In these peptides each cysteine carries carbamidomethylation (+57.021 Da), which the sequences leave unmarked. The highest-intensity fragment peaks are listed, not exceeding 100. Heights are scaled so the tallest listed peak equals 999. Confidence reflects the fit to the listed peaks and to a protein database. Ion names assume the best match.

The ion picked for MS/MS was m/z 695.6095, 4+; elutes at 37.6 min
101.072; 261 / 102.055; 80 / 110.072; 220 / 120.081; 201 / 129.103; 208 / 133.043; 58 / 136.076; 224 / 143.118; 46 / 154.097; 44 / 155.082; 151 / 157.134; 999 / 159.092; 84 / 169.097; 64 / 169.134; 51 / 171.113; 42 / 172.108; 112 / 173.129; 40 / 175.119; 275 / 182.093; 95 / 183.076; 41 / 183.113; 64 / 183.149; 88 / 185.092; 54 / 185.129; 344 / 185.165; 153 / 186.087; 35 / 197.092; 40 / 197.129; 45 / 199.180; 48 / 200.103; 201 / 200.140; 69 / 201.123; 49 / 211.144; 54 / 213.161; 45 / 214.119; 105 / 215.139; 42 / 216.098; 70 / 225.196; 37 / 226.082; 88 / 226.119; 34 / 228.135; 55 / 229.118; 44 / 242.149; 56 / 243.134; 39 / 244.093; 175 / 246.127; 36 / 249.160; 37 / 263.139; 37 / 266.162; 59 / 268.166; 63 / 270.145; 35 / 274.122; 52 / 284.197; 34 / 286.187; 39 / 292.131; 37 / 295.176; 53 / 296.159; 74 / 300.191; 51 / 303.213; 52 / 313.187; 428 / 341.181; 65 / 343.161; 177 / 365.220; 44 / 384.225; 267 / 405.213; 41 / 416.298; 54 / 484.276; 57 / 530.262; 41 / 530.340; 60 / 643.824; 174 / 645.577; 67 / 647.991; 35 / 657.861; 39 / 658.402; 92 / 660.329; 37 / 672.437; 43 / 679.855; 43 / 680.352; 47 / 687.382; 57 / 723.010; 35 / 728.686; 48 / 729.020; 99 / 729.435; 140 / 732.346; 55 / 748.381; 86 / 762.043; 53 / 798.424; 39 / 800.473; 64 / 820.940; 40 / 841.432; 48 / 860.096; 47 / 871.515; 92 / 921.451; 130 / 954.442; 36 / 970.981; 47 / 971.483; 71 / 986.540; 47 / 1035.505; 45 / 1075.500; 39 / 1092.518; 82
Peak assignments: 101.072: imm Q, 102.055: imm E, 110.072: imm H, 133.043: imm C(cam), 157.134: a2+, 172.108: internal QA-CO, 175.119: y1+, 185.129: b2+, 185.165: internal IV-CO, 200.103: internal QA, 200.140: y3-NH3++, 201.123: internal EV-CO, 213.161: internal IV, 214.119: internal VN, 216.098: internal NE-CO, 226.082: internal NE-H2O, 228.135: internal NI, 229.118: internal EV, 242.149: internal IQ, 244.093: internal NE, 266.162: internal HK, 284.197: internal AIV, 286.187: y2-NH3+, 295.176: b3-H2O+, 296.159: b3-NH3+, 303.213: y2+, 313.187: b3+, 343.161: internal VNE, 365.220: y6++, 384.225: b4+, 416.298: y3+, 530.340: y4+, 658.402: y5+, 679.855: y12++, 680.352: y12++ M+1, 728.686: y19+++, 729.020: y19+++ M+1, 729.435: y6+, 748.381: y13++, 800.473: y7+, 841.432: y15++, 871.515: y8+, 921.451: y16++, 970.981: y17++, 971.483: y17++ M+1, 986.540: y9+, 1035.505: y18++, 1092.518: y19++
Plausible peptides:
  AIQAIVNEVCSVHKDEDAAAQNIKR: very high, 99%
Backbone bonds with an ion: 19 of 24

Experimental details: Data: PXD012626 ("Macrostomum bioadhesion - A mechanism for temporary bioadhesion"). Material from Macrostomum lignano was analysed. Sample details: strain: DV1. Enzyme: trypsin. The spectra come from Q Exactive, and fragmentation was by HCD.